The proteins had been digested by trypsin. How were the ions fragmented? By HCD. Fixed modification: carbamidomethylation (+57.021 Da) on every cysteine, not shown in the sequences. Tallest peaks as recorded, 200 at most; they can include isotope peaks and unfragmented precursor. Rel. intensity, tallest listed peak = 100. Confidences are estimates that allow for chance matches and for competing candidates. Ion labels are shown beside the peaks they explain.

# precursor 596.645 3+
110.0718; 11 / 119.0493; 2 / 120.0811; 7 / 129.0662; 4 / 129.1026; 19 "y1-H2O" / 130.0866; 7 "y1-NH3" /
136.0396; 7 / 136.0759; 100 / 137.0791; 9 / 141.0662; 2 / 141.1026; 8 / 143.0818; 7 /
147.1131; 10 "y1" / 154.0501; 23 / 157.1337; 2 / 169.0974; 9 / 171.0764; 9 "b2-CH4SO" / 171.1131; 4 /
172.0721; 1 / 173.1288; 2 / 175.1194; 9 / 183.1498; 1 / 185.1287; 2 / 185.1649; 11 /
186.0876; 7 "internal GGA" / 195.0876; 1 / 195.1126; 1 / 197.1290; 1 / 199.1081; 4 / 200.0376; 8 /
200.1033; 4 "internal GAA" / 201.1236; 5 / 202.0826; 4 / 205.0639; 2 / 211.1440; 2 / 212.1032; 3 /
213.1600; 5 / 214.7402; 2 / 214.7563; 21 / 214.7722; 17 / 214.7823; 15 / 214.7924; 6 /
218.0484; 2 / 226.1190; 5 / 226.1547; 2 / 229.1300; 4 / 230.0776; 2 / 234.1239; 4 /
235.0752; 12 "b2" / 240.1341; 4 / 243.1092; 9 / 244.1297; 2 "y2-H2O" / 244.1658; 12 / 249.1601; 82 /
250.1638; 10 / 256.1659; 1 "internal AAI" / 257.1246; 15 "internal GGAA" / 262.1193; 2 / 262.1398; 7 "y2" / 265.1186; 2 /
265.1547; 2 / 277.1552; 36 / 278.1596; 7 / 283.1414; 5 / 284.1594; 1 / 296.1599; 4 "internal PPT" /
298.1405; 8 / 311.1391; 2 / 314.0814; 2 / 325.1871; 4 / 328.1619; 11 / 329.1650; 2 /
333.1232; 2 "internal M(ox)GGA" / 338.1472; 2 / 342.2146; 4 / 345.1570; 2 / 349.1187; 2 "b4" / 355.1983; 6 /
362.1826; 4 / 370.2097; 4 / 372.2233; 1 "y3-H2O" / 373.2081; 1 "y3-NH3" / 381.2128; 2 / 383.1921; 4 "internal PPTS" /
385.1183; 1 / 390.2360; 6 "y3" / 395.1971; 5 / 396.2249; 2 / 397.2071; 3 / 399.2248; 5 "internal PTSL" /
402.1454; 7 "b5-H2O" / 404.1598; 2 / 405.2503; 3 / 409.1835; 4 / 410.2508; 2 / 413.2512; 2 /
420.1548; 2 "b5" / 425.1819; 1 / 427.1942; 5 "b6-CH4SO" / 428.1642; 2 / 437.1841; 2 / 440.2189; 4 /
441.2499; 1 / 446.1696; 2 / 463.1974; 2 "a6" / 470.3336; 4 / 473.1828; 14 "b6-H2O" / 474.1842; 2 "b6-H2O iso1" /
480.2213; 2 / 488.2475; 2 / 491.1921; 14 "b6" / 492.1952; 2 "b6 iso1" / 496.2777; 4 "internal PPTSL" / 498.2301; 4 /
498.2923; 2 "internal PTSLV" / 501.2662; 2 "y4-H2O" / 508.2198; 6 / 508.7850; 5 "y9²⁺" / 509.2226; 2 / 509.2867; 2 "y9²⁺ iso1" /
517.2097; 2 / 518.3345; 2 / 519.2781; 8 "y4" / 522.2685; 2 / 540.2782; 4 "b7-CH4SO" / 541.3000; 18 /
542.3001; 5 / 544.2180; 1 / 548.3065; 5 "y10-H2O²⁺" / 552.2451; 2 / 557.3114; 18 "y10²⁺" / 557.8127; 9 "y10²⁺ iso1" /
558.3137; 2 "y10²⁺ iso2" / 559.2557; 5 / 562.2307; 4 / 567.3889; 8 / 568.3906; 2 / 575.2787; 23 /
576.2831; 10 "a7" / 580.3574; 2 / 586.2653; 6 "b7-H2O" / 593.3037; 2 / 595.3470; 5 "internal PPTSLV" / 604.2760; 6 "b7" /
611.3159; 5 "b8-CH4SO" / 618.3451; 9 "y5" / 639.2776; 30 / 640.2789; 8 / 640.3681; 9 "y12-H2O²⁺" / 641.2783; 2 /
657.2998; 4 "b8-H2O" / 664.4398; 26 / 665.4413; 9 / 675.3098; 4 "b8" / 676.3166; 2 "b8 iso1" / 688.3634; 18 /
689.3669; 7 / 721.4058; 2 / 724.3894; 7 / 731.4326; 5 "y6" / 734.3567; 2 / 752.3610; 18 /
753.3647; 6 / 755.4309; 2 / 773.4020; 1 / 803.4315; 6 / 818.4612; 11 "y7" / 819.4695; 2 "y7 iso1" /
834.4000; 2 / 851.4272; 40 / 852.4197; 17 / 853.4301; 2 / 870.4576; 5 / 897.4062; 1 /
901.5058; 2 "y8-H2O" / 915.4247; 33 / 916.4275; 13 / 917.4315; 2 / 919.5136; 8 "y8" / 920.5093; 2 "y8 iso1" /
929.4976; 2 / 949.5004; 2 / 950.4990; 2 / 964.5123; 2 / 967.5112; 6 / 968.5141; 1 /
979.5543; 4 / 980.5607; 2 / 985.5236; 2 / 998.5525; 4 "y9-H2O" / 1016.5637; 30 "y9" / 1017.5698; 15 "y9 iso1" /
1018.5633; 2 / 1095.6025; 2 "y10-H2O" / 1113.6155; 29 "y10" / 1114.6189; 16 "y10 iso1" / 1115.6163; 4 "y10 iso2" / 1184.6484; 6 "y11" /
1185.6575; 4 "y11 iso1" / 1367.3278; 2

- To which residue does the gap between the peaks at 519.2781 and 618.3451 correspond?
  For a gap of 99.0670, the match is valine (V), with residue mass 99.0684.

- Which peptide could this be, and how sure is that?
  #1 SM(ox)GGAAIAPPTSLVEKDK, almost certain
Likely co-fragmented peptide: AGNFYVPAEPK, charge 2, m/z 596.80; its peaks: 129.0662 = b2, 243.1092 = b3, 244.1658 = y2, 541.3000 = y5, 803.4315 = y7, 950.4990 = y8